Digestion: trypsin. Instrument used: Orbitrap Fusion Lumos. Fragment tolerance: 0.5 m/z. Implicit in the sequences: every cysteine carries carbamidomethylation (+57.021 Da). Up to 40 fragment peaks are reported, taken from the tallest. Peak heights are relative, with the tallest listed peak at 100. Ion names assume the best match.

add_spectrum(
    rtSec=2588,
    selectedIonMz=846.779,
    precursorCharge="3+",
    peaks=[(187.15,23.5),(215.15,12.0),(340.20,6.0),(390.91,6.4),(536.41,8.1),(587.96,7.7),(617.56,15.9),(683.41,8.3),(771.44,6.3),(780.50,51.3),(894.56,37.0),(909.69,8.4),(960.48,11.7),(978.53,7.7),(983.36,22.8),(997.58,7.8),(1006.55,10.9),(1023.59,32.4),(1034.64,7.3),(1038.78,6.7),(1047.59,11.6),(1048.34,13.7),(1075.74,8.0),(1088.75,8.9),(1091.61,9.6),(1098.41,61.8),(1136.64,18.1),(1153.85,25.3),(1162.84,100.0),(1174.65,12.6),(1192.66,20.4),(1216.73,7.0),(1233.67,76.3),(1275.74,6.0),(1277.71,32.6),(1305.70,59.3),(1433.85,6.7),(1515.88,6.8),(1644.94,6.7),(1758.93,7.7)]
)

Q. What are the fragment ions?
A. [(536.41, "y4"), (683.41, "y5 +F"), (780.50, "y6 +P"), (390.91, "y6 2+"), (894.56, "y7 +N"), (1023.59, "y8 +E"), (1136.64, "y9 +L"), (1233.67, "y10 +P"), (617.56, "y10 2+"), (1433.85, "y12 +SL"), (909.69, "y15 2+ +ERV"), (983.36, "y16 2+ +F"), (1047.59, "y17 2+ +E"), (1098.41, "y18 2+ +T"), (1162.84, "y19 2+ +E"), (215.15, "b2 +TL"), (1006.55, "b8"), (1192.66, "b10 +VS"), (1305.70, "b11 +L"), (1515.88, "b13 +PL"), (1644.94, "b14 +E"), (1758.93, "b15 +N"), (1216.73, "y10-NH3"), (1038.78, "y17-H2O 2+"), (1153.85, "y19-H2O 2+"), (1174.65, "b10-H2O"), (587.96, "b10-H2O 2+"), (187.15, "a2"), (978.53, "a8")]

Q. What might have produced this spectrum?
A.
- TLETEFERVSLPLENPFTIFR, 99%

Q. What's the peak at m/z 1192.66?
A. m/z 1192.66 is labelled b10, which refers to the first 10 residues (TLETEFERVS), charge 1+.